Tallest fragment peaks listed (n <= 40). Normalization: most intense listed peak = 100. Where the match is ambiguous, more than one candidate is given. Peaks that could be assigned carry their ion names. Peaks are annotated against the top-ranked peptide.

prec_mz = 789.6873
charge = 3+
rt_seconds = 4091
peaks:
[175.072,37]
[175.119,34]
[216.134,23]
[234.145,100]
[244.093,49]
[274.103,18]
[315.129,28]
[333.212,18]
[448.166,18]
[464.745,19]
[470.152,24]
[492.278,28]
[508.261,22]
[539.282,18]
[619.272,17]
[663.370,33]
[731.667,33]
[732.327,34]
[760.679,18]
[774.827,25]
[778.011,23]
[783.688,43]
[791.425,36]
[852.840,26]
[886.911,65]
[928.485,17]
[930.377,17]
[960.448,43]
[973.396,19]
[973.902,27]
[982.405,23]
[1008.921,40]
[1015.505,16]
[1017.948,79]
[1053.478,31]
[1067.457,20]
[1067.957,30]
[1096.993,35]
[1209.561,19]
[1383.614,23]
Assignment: no confident match
Precursor neutral mass: 2366.040 Da

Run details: Species listed for the study: Homo sapiens and Mus musculus. Proteins were proteolysed with trypsin. Which instrument? Q Exactive.